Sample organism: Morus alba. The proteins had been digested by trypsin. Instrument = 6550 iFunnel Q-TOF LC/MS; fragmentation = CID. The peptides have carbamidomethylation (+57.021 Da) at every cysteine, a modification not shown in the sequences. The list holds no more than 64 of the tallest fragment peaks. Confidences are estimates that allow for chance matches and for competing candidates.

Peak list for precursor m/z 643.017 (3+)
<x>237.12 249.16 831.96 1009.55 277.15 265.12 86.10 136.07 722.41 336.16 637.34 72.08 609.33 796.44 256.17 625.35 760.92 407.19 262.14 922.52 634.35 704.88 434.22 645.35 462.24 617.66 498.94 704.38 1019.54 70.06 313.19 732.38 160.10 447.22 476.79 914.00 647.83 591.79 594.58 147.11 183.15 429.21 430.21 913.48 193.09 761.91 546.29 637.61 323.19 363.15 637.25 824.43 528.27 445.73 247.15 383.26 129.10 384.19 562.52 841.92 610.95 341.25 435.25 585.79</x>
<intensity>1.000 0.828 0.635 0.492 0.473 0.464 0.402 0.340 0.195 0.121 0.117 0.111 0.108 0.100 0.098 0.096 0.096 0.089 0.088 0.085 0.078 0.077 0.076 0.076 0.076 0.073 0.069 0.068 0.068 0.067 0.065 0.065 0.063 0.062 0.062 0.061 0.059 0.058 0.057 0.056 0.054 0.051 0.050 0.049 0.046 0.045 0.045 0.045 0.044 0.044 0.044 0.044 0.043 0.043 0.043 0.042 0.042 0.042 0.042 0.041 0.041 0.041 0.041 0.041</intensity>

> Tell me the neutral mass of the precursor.
Taking the proton mass 1.00728 off the m/z and then multiplying by 3 gives 1926.029 Da.

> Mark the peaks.
147.11 y(1) +K, 262.14 y(2) +D, 434.22 y(4) +TA, 647.83 y(12)++, 704.38 y(13)++ +I, 760.92 y(14)++ +L, 796.44 y(15)++ +A, 831.96 y(16)++ +A, 913.48 y(17)++ +Y, 609.33 y(17)+++, 265.12 b(2) +TY, 336.16 b(3) +A, 407.19 b(4) +A, 585.79 b(11)++, 129.10 y(1)-H2O, 824.43 b(16)-H2O++, 237.12 a(2), 637.34 prec-NH3+++, 256.17 int(AAL), 70.06 immonium P, 86.10 immonium L/I, 136.07 immonium Y, 704.88 y(13)++ iso1

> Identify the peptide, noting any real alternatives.
TYAALILHDDGIPITADK (90%)